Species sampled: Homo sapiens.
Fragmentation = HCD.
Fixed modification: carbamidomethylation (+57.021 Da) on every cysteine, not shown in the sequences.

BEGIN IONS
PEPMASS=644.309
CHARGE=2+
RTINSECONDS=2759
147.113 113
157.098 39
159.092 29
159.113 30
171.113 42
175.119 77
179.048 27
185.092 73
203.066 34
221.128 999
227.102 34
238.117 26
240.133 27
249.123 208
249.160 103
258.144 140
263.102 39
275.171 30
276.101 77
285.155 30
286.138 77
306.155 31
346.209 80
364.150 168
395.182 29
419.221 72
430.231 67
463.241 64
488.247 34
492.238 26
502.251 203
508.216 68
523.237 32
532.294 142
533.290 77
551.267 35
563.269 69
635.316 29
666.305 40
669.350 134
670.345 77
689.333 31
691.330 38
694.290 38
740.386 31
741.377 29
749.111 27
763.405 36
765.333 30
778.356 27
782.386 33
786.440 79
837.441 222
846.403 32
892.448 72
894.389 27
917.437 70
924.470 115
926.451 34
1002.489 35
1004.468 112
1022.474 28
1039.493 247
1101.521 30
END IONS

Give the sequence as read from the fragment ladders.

The precursor ion (m/z 644.309, charge 2+) has a neutral mass of 1286.603 Da.

Take water plus a proton (19.018) as the start and read the y series from the C-terminus:
y1 147.113: +128.095 = K
y2 275.171: +128.058 = Q
y3 346.209: +71.038 = A
y4 532.294: +186.085 = W
y5 669.350: +137.056 = H
y6 740.386: +71.036 = A
y7 837.441: +97.055 = P
y8 924.470: +87.029 = S
y9 1039.493: +115.023 = D
From the last y ion to the whole peptide (MH+): 248.12 = maybe F + T; order not shown

b ions, from the N-terminus, starting at a proton (1.007):
b2 249.123: +248.116 = maybe F + T; order not shown
b3 364.150: +115.027 = D

Result: <248.116>DSPAHWAQK, incomplete where a mass is shown.

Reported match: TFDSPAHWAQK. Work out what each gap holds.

TF weighs 248.116, for the gap of 248.116.
Whole peptide: calculated 1286.604 Da, measured 1286.603.

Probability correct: 0.99
Annotation: 147.11 -> y1+, 275.17 -> y2+, 346.21 -> y3+, 532.29 -> y4+, 669.35 -> y5+, 740.39 -> y6+, 837.44 -> y7+, 419.22 -> y7++, 924.47 -> y8+, 1039.49 -> y9+, 249.12 -> b2+, 364.15 -> b3+, 258.14 -> y2-NH3+, 1022.47 -> y9-NH3+, 221.13 -> a2+, 635.32 -> parent-H2O++, 157.10 -> int. SP-CO, 185.09 -> int. SP, 203.07 -> int. DS, 263.10 -> int. FD, 306.16 -> int. PAH, 395.18 -> int. AHW, 492.24 -> int. PAHW, 563.27 -> int. PAHWA, 691.33 -> int. PAHWAQ, 159.09 -> imm(W)